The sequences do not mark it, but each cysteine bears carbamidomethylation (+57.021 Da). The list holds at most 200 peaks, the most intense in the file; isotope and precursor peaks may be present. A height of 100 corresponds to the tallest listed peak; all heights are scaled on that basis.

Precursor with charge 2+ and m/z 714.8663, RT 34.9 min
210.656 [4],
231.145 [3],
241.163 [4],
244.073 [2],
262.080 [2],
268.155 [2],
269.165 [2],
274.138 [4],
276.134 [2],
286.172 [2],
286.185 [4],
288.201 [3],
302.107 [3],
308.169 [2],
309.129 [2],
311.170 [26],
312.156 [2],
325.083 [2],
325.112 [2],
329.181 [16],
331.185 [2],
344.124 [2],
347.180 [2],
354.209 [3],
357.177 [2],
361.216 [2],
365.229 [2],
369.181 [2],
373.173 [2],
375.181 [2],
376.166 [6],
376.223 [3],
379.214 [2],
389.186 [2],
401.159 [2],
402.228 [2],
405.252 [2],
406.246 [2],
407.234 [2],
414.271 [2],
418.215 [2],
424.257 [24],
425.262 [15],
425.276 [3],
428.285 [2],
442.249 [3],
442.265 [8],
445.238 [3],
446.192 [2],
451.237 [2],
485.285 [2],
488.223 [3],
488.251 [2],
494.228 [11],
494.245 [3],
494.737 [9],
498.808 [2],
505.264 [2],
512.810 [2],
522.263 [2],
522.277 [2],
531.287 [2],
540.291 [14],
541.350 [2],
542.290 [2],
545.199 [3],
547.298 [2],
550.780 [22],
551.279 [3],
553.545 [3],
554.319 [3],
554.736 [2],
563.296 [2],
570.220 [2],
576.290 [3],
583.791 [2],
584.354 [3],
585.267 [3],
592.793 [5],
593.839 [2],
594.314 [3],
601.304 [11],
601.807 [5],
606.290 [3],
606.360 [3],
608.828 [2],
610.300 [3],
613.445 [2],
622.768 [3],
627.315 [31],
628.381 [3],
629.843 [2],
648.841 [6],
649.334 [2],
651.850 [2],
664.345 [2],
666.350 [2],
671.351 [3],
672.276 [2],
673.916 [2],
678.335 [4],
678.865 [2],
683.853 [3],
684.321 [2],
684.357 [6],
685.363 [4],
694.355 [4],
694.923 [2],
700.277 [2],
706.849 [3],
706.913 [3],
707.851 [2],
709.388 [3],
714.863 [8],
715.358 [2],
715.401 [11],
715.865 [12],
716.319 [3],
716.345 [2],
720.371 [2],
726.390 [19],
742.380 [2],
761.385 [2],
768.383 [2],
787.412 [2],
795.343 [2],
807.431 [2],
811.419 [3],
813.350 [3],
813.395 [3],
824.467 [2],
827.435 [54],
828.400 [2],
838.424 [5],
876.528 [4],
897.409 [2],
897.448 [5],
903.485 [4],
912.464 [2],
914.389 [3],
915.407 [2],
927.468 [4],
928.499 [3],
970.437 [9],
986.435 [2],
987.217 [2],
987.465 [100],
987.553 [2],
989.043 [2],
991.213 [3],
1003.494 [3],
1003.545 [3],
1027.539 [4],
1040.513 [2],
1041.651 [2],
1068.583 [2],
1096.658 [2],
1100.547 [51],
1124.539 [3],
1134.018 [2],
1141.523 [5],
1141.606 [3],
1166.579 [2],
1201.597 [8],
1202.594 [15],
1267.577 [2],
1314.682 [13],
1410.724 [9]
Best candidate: [+43.0058]-ALTICTVSDHIR (fairly confident)
Theoretical neutral mass: 1427.7191 Da | Precursor mass error: -0.7 ppm | Share of listed intensity explained: 55% | Bonds covered: 9 of 11 | Protein match: Purine nucleoside phosphorylase DeoD-type (deoD, P0ABP9) | Residues: 197-208 | Taxon: Escherichia coli | Precursor neutral mass: 1427.718 Da
Explained peaks:
288.201  y2
311.170  b3-18
329.181  b3
414.271  a4
424.257  b4-18
425.262  b4-18 13C
442.265  b4
488.251  LTIC internal
494.245  y8^2
522.277  y4-18
540.291  y4
550.780  y9^2
551.279  y9^2 13C
592.793  y10-17^2
601.304  y10^2
601.807  y10^2 13C
610.300  y5-17
627.315  y5
648.841  y11-18^2
649.334  y11-17^2
714.863  p^2
715.358  p^2 13C
726.390  y6
827.435  y7
970.437  y8-17
987.465  y8
1100.547  y9
1141.523  b10
1201.597  y10
1314.682  y11

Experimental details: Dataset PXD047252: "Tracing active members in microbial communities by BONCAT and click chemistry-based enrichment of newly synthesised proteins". Species listed for the study: Saccharomyces cerevisiae and Escherichia coli str. K-12 substr. W3110. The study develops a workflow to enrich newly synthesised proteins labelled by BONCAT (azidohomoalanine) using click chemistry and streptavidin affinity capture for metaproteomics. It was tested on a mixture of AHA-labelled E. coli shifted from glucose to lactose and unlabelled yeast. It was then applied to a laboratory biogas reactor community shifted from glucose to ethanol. Protease used: trypsin. The instrument used was Bruker Daltonics timsTOF series.